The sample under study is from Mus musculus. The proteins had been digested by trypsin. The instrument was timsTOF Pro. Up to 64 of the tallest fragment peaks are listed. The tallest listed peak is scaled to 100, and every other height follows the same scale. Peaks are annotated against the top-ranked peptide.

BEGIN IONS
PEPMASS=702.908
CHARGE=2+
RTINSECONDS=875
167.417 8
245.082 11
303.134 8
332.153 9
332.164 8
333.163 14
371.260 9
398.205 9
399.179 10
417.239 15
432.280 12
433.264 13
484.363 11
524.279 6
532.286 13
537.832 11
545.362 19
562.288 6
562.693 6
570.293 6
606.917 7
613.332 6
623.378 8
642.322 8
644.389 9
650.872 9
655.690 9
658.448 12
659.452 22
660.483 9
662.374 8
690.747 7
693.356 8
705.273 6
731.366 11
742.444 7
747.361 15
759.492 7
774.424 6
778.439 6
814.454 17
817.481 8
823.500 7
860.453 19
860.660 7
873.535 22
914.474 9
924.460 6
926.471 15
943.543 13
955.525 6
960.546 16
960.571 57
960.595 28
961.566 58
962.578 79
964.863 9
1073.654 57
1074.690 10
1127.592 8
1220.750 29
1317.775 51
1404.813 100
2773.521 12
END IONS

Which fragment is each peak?
332.164 is b3, 432.280 is y4, 532.286 is b5, 545.362 is y5, 650.872 is y12-NH3²⁺, 658.448 is y6, 747.361 is b7, 759.492 is y7, 860.453 is b8, 873.535 is y8, 943.543 is y9-NH3, 955.525 is b9-H2O, 960.571 is y9, 961.566 is y9 iso1, 1073.654 is y10, 1127.592 is b11-H2O, 1317.775 is y12, 1404.813 is parent

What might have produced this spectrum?
SPFISNTIITALK
Confidence: 99%

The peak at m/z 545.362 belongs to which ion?
The identity of the m/z 545.362 peak is y5: the last 5 residues (ITALK), charge 1+.

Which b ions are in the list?
b3, b5, b7 and b8.

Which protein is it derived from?
3 beta-hydroxysteroid dehydrogenase/Delta 5-->4-isomerase type 6 (Hsd3b6, O35469), residues 195 to 207.

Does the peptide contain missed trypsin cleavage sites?
No.